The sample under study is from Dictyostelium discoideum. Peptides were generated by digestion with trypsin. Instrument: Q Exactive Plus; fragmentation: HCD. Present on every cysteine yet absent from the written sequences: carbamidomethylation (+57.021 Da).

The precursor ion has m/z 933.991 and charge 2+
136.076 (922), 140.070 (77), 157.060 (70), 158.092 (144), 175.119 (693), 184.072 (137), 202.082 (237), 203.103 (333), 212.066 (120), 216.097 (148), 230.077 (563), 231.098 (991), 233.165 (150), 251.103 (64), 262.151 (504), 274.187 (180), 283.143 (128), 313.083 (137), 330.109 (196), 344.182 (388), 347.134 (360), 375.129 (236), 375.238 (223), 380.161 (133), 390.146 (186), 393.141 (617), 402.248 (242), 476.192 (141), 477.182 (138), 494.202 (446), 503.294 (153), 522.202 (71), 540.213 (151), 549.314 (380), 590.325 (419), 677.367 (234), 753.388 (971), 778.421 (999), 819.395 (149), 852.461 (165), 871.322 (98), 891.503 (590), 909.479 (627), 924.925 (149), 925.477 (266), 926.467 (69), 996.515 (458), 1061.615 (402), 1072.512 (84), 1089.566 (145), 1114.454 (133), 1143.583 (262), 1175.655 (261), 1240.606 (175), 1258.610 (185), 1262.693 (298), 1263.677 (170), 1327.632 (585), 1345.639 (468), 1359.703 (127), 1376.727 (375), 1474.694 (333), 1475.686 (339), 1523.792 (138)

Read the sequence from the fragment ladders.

The 2+ precursor ion, m/z 933.991, has neutral mass 1865.967 Da.

y-ion series, C-terminus onward, starting at 19.018 (water plus a proton):
y1 175.119: +156.101 = R
y2 274.187: +99.068 = V
y3 402.248: +128.061 = Q
y4 549.314: +147.066 = F
y5 677.367: +128.053 = Q
y6 778.421: +101.054 = T
y7 891.503: +113.082 = L/I
y9 1061.615: +170.112 = possibly A + V, or G + L/I (order not shown)
y10 1175.655: +114.040 = N
y11 1262.693: +87.038 = S
y12 1376.727: +114.034 = N
y13 1523.792: +147.065 = F
Delta (MH+ - last y): 343.18 = residues not identified by this step

Beginning at a proton (1.007), read the b ions from the N-terminus:
b2 231.098: +230.091 = possibly E + T, or M + V (order not shown)
b3 344.182: +113.084 = L/I
b? 1089.566: +745.384 = residues not identified by this step

Result: <gap 230.091>LFNSN<gap 170.112>LTQFQVR, incomplete where a mass is shown. L = Leu or Ile.

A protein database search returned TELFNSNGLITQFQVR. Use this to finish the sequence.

230.091 = TE (calculated 230.090)
170.112 = GL (calculated 170.106)
Calculated mass 1865.964 Da; observed 1865.967 Da.

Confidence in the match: firm
Fragment ions:
158.092 → y1-17
175.119 → y1
184.072 → int NS-18
202.082 → int NS
203.103 → a2
231.098 → b2
274.187 → y2
344.182 → b3
402.248 → y3
549.314 → y4
677.367 → y5
753.388 → y13-18^2+
778.421 → y6
891.503 → y7
925.477 → precursor-17^2+
1061.615 → y9
1089.566 → b10
1175.655 → y10
1262.693 → y11
1359.703 → y12-17
1376.727 → y12
1523.792 → y13